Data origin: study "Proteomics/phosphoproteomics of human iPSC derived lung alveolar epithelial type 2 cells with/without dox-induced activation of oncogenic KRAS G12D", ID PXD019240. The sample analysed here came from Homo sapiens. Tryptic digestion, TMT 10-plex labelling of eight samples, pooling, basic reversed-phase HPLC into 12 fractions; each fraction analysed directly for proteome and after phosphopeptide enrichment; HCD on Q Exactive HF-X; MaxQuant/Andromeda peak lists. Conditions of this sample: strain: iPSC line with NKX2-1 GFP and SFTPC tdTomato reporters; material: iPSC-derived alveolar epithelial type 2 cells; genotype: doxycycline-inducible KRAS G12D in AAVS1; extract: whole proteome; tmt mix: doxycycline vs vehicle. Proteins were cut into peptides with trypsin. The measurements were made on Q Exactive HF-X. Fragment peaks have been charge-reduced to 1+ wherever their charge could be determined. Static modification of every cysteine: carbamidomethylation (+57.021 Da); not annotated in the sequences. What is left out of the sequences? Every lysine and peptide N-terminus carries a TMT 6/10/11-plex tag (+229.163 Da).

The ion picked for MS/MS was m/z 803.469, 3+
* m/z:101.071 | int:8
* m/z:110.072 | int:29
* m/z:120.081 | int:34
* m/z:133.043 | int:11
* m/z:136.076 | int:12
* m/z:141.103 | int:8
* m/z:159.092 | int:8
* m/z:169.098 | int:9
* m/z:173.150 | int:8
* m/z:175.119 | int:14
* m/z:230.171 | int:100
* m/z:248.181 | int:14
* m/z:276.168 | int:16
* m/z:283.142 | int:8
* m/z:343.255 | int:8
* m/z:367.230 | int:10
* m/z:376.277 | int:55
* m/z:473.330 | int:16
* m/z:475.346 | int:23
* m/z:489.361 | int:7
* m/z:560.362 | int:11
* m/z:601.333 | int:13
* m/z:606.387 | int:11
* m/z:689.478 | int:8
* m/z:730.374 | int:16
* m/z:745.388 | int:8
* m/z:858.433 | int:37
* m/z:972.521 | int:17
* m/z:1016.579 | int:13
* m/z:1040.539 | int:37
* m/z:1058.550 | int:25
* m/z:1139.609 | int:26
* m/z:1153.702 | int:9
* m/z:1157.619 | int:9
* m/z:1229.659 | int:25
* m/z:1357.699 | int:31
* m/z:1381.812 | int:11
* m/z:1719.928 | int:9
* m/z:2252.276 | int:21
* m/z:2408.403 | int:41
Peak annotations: 376.277: y1 +K, 489.361: y2 +I, 689.478: y4 +SL, 367.230: b1 +H, 1719.928: b13, 2408.403: parent, 101.071: imm. Q, 110.072: imm. H, 230.171: tag ion
Plausible peptides:
- HLQLAIRGDEELDSLIK, highly likely
Modifications: only the fixed ones
Molecular formula: C101[13C]8H184N26[15N]2O32
Monoisotopic mass: 2407.3841 Da
Matched intensity: 34%
Observed mass: 2407.385 Da